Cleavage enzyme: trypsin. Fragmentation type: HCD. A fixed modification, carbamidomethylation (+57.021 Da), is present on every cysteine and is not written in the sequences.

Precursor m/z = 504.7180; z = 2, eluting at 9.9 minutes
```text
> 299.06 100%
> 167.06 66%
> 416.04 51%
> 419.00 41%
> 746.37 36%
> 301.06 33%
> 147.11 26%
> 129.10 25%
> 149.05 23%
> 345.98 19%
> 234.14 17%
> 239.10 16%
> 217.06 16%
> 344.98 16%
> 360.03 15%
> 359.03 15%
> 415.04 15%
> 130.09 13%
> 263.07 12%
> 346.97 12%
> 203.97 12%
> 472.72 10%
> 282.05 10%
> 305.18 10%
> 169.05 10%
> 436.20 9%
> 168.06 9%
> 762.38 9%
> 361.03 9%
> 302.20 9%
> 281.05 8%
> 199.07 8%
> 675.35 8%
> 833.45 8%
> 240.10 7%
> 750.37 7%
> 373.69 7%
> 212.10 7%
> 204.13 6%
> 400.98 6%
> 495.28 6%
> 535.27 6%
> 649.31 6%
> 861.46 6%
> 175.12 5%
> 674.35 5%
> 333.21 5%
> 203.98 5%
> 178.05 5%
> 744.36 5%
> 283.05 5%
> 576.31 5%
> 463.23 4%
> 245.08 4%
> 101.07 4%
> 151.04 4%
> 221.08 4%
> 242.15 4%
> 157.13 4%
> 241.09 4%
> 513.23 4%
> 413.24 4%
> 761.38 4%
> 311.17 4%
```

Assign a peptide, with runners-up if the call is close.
{"M(+15.99)DPNVSDSK": "almost certain"}

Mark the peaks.
147.11 y1 +K, 234.14 y2 +S, 436.20 y4 +SD, 535.27 y5 +V, 649.31 y6 +N, 746.37 y7 +P, 373.69 y7++, 263.07 b2 +M(+15.99)D, 129.10 y1-H2O, 130.09 y1-NH3, 199.07 b2-CH4SO, 472.72 precursor-CH4SO++

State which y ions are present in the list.
y1, y2, y4, y5, y6 and y7.

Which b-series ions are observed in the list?
b2.

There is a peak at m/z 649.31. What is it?
m/z 649.31: y6, the last 6 residues (NVSDSK), charge 1+.